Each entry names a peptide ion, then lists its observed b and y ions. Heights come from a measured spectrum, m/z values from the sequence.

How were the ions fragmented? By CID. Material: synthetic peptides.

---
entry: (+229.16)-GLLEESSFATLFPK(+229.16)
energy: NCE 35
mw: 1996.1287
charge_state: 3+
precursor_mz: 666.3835
peaks:
  - [376.276, 0.10, "y1+"]
  - [473.328, 1.00, "y2+"]
  - [513.360, 0.02, "b3+"]
  - [526.821, 0.02, "y7++"]
  - [570.337, 0.05, "y8++"]
  - [620.397, 0.66, "y3+"]
  - [642.402, 0.09, "b4+"]
  - [733.481, 0.04, "y4+"]
  - [771.445, 0.04, "b5+"]
  - [834.529, 0.02, "y5+"]
  - [855.979, 0.01, "y13++"]
  - [858.477, 0.02, "b6+"]
  - [945.509, 0.02, "b7+"]
  - [1092.578, 0.02, "b8+"]
  - [1163.615, 0.01, "b9+"]

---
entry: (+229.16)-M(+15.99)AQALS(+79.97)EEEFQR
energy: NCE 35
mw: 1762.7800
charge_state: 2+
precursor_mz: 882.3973
peaks:
  - [303.178, 0.04, "y2+"]
  - [377.206, 0.23, "b1+"]
  - [448.243, 0.16, "b2+"]
  - [450.246, 0.57, "y3+"]
  - [502.690, 0.02, "y7++"]
  - [559.232, 0.02, "y8++"]
  - [576.301, 0.36, "b3+"]
  - [579.289, 0.50, "y4+"]
  - [594.750, 0.02, "y9++"]
  - [647.338, 0.20, "b4+"]
  - [658.780, 0.03, "y10++"]
  - [694.298, 0.28, "y11++"]
  - [708.331, 0.45, "y5+"]
  - [760.422, 0.47, "b5+"]
  - [837.374, 1.00, "y6+"]
  - [927.421, 0.04, "b6+"]
  - [1004.372, 0.31, "y7+"]
  - [1056.463, 0.08, "b7+"]
  - [1117.456, 0.10, "y8+"]
  - [1185.506, 0.16, "b8+"]
  - [1188.493, 0.22, "y9+"]
  - [1314.549, 0.22, "b9+"]
  - [1316.552, 0.02, "y10+"]
  - [1387.589, 0.21, "y11+"]
  - [1461.617, 0.05, "b10+"]
  - [1589.676, 0.11, "b11+"]

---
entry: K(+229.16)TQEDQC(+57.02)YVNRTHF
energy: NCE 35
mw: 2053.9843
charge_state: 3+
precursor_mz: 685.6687
peaks:
  - [230.160, 0.06, "b2++"]
  - [303.145, 0.06, "y2+"]
  - [459.313, 0.12, "b2+"]
  - [548.753, 0.06, "y8++"]
  - [560.294, 0.19, "y4+"]
  - [587.371, 0.31, "b3+"]
  - [612.783, 0.25, "y9++"]
  - [641.800, 0.19, "b8++"]
  - [670.296, 0.50, "y10++"]
  - [674.337, 0.56, "y5+"]
  - [716.414, 0.19, "b4+"]
  - [734.817, 0.06, "y11++"]
  - [748.356, 0.06, "b10++"]
  - [773.405, 0.19, "y6+"]
  - [826.407, 0.38, "b11++"]
  - [831.441, 0.56, "b5+"]
  - [876.930, 1.00, "b12++"]
  - [936.469, 0.25, "y7+"]
  - [945.460, 0.25, "b13++"]
  - [959.500, 0.12, "b6+"]
  - [1096.499, 0.12, "y8+"]